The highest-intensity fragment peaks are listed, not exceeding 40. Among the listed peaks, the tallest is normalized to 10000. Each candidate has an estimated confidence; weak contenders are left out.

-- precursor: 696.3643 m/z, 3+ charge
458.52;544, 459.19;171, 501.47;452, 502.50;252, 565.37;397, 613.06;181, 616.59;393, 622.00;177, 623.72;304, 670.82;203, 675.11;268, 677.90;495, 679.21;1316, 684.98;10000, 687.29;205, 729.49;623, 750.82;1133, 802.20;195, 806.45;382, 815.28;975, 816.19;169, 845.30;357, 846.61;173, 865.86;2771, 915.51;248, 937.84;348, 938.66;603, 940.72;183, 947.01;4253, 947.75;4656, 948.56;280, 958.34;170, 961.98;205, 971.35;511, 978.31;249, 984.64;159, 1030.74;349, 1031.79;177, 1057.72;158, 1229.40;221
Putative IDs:
1. GHYTEGAELVDSVLDVVRK, 90%
Mods: none; Elemental formula: C91H147N25O31; Monoisotopic mass: 2086.0695 Da; Precursor mass error: +0.8 ppm; Share of listed intensity explained: 38%
Assignments:
y4: 501.47
y5: 616.59
y6: 729.49
y8: 915.51
y8++: 458.52
y9: 1030.74
y10++: 565.37
y14++: 750.82
y15++: 815.28
y16++: 865.86
y17++: 947.01
b8: 845.30
b18++: 971.35
y9 iso1: 1031.79

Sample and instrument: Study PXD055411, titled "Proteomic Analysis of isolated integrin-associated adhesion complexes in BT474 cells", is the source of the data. Sample: Homo sapiens. Integrin-associated adhesion complexes were isolated from HER2-positive BT474 breast cancer cells plated on different extracellular matrix substrates (fibronectin, collagen, latency-associated peptide) and analysed by proteomics. The study relates to adhesion and receptor trafficking in the context of trastuzumab response, with repeated independent experiments each run as several fractions. The sample: strain: BT474; material: isolated integrin-associated adhesion complexes. Run on LTQ FT. Fragment masses are of low resolution, good to about 0.5 m/z.